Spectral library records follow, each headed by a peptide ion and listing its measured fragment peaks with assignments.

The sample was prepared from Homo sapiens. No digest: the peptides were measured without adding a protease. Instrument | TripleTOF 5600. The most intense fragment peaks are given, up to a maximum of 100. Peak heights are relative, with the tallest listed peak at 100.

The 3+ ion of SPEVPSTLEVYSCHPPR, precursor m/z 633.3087
102.055 Th, 25 = imm(E)
110.071 Th, 16 = imm(H)
130.065 Th, 11
136.078 Th, 16 = imm(Y)
157.096 Th, 19 = a2
174.053 Th, 36
185.081 Th, 14
185.094 Th, 26 = b2
199.110 Th, 18
227.097 Th, 16
227.105 Th, 16
257.198 Th, 25
268.128 Th, 31
270.107 Th, 15
278.107 Th, 17
286.131 Th, 15
286.143 Th, 23 = a3
291.108 Th, 16
296.126 Th, 26 = b3-H2O
306.110 Th, 26
313.186 Th, 11
314.124 Th, 35
314.135 Th, 93 = b3
314.148 Th, 30
319.107 Th, 11
347.124 Th, 11
352.206 Th, 11
369.223 Th, 61 = y3
369.237 Th, 21
385.213 Th, 24
413.185 Th, 14
413.195 Th, 12
413.208 Th, 28 = b4
451.228 Th, 10
499.231 Th, 12
506.261 Th, 10
604.300 Th, 10 = y16+++
609.287 Th, 15 = y5
609.311 Th, 11
627.324 Th, 15
627.347 Th, 12
627.366 Th, 22
696.311 Th, 13
696.329 Th, 25 = y6
696.346 Th, 10
737.400 Th, 11
743.348 Th, 32
743.357 Th, 30 = y13++
750.366 Th, 17
750.378 Th, 23
750.400 Th, 32
750.413 Th, 13
789.355 Th, 12
796.892 Th, 43
796.902 Th, 36
859.359 Th, 20
859.373 Th, 35
859.384 Th, 37 = y7
859.394 Th, 31
859.416 Th, 18
863.462 Th, 13
863.486 Th, 14
958.418 Th, 23
958.441 Th, 18
958.457 Th, 25 = y8
958.467 Th, 13
991.514 Th, 11
991.549 Th, 14
1062.567 Th, 14
1069.522 Th, 13
1087.484 Th, 16
1087.492 Th, 16 = y9
1087.512 Th, 14
1087.537 Th, 24
1133.587 Th, 16
1200.579 Th, 11 = y10
1200.623 Th, 10
1235.654 Th, 18
1265.725 Th, 17
1265.765 Th, 14
1388.654 Th, 15 = y12
1420.740 Th, 27
1485.653 Th, 68
1485.712 Th, 89 = y13
1485.745 Th, 79
1491.719 Th, 17
1491.740 Th, 23
1491.760 Th, 17
1584.830 Th, 26
1592.752 Th, 31
1592.829 Th, 39
1592.858 Th, 21
1713.787 Th, 17
1717.845 Th, 31
1717.888 Th, 11
1793.839 Th, 11 = y16-NH3
1878.917 Th, 19
1896.895 Th, 100
1897.041 Th, 58
1897.112 Th, 30
Reliability: 99%

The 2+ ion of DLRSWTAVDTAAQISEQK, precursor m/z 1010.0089
138.056 Th, 18
147.112 Th, 11 = y1
168.066 Th, 7
171.123 Th, 7
204.089 Th, 9
216.133 Th, 7
217.083 Th, 11 = internal DT
253.133 Th, 7
257.157 Th, 16
274.091 Th, 5
275.174 Th, 7 = y2
316.149 Th, 9 = internal VDT
342.185 Th, 6
345.071 Th, 6
366.144 Th, 24
369.176 Th, 10
371.145 Th, 10
385.220 Th, 10 = b3
386.199 Th, 24 = y3-H2O
393.077 Th, 10
404.214 Th, 7 = y3
458.200 Th, 7
468.194 Th, 5
473.223 Th, 6
475.119 Th, 5
477.252 Th, 5
491.241 Th, 20 = y4
503.242 Th, 6
512.231 Th, 6
515.268 Th, 12
518.212 Th, 5
537.248 Th, 7
542.308 Th, 5
556.294 Th, 5
568.113 Th, 13
571.286 Th, 5
583.236 Th, 5
586.366 Th, 5
604.328 Th, 19 = y5
610.321 Th, 5
612.261 Th, 7
630.334 Th, 16
657.315 Th, 10
659.343 Th, 8
681.406 Th, 5
686.298 Th, 5
687.377 Th, 8
700.288 Th, 5
714.353 Th, 24
731.408 Th, 5
741.370 Th, 7 = b6-H2O
759.391 Th, 5 = b6
769.418 Th, 5
786.446 Th, 12
789.518 Th, 5
795.389 Th, 5
802.423 Th, 22 = a7
830.407 Th, 27 = b7
871.478 Th, 6
874.502 Th, 6
876.293 Th, 6
901.487 Th, 17 = a8
910.432 Th, 8
929.487 Th, 36 = b8
939.498 Th, 6
941.442 Th, 6
952.485 Th, 28 = y17++
952.578 Th, 8
975.505 Th, 23 = y9
1026.526 Th, 6
1030.470 Th, 6
1041.307 Th, 6
1043.494 Th, 9
1044.498 Th, 100 = b9
1073.528 Th, 9 = y10-NH3
1078.505 Th, 6
1104.480 Th, 6
1127.571 Th, 12
1144.725 Th, 6
1145.563 Th, 9 = b10
1188.607 Th, 15
1216.585 Th, 9 = b11
1241.623 Th, 5
1243.548 Th, 6
1257.431 Th, 6
1259.653 Th, 24
1260.602 Th, 6
1273.590 Th, 6
1287.631 Th, 52 = b12
1387.673 Th, 19
1415.707 Th, 64 = b13
1482.815 Th, 6
1486.711 Th, 6
1614.733 Th, 6
1988.023 Th, 11
2000.003 Th, 22
2305.852 Th, 7
2509.205 Th, 7
2840.305 Th, 8
2861.311 Th, 8
Reliability: 99%

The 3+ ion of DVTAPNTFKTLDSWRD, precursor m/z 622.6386
103.038 Th, 7
136.077 Th, 11
187.105 Th, 100 = a2
212.098 Th, 13
215.100 Th, 26 = b2
215.113 Th, 9
216.099 Th, 11
237.084 Th, 7
239.156 Th, 16
257.204 Th, 16
265.158 Th, 14
295.138 Th, 11
298.134 Th, 13
298.145 Th, 12 = b3-H2O
308.037 Th, 11
313.136 Th, 9
313.154 Th, 13
369.174 Th, 7 = b4-H2O
401.239 Th, 7
443.183 Th, 7
448.232 Th, 10
457.218 Th, 12
563.259 Th, 24 = y4
572.275 Th, 8
605.313 Th, 8
605.330 Th, 14
673.338 Th, 23
678.277 Th, 14 = y5
740.357 Th, 52 = y12++
775.876 Th, 11 = y13++
775.892 Th, 9
775.908 Th, 9
791.362 Th, 6 = y6
791.385 Th, 9
795.374 Th, 7
802.368 Th, 10
826.375 Th, 16
826.413 Th, 60 = y14++
826.422 Th, 22
829.442 Th, 7
874.400 Th, 7 = y7-H2O
883.357 Th, 12
892.387 Th, 25
892.394 Th, 9
892.402 Th, 16
892.410 Th, 20 = y7
892.422 Th, 20
892.429 Th, 16
892.440 Th, 16
892.448 Th, 9
897.429 Th, 7
915.445 Th, 9
915.463 Th, 7
915.474 Th, 7
917.481 Th, 7
1003.526 Th, 9
1016.501 Th, 7
1016.514 Th, 12
1020.494 Th, 14 = y8
1020.530 Th, 19
1020.561 Th, 7
1113.529 Th, 7
1131.499 Th, 12
1131.515 Th, 7
1167.564 Th, 10
1167.585 Th, 10 = y9
1167.618 Th, 15
1243.527 Th, 15
1243.553 Th, 15
1243.686 Th, 56
1243.740 Th, 35
1268.576 Th, 8
1268.603 Th, 10 = y10
1345.610 Th, 13
1369.599 Th, 10
1461.781 Th, 11
1475.794 Th, 8
1479.643 Th, 15
1479.675 Th, 22
1479.732 Th, 74 = y12
1479.762 Th, 44
1479.776 Th, 41
1479.811 Th, 12
1492.829 Th, 8
1524.740 Th, 8
1531.708 Th, 12
1603.692 Th, 14
1633.794 Th, 8 = y14-H2O
1651.757 Th, 20
1651.778 Th, 34
1651.794 Th, 49 = y14
1651.851 Th, 31
1651.884 Th, 14
1651.910 Th, 8
1659.821 Th, 7
1828.915 Th, 8
1846.858 Th, 21
1864.873 Th, 33
2031.728 Th, 9
2031.899 Th, 9
Reliability: 99%